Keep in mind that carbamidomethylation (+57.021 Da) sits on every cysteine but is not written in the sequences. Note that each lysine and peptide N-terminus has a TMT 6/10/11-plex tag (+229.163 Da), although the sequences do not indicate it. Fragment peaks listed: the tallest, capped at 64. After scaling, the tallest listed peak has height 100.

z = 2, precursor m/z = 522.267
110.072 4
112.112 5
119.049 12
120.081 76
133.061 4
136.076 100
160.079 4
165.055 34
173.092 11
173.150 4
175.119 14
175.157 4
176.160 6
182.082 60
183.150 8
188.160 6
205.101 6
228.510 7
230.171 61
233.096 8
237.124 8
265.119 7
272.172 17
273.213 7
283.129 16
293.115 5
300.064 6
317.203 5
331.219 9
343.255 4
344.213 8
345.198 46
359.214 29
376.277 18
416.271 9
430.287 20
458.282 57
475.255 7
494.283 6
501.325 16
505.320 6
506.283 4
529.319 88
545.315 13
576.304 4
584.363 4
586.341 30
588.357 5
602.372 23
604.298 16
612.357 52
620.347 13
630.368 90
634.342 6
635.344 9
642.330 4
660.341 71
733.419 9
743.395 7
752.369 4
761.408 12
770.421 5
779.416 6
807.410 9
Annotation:
182.082 → y1 +Y
283.129 → y2 +T
345.198 → b1 +D
458.282 → b2 +L
529.319 → b3 +A
630.368 → b4 +T
761.408 → b5 +M
265.119 → y2-H2O
612.357 → b4-H2O
743.395 → b5-H2O
317.203 → a1
430.287 → a2
501.325 → a3
602.372 → a4
173.092 → internal-AT
205.101 → internal-TM-CO
233.096 → internal-TM
136.076 → Imm-Y
230.171 → whole tag
Match: DLATMTY
Confidence: 0.99
Not ruled out: -
Elemental formula: C43[13C]4H75N8[15N]O15S | Monoisotopic mass: 1042.5208 Da | Cleavages seen: 6 of 6 | Precursor neutral mass: 1042.519 Da | Specificity: one end was not made by the enzyme | Order not shown by the fragments: none

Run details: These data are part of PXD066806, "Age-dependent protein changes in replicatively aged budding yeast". The sample was taken from Saccharomyces cerevisiae. The sample was digested using trypsin. Instrument = Q Exactive.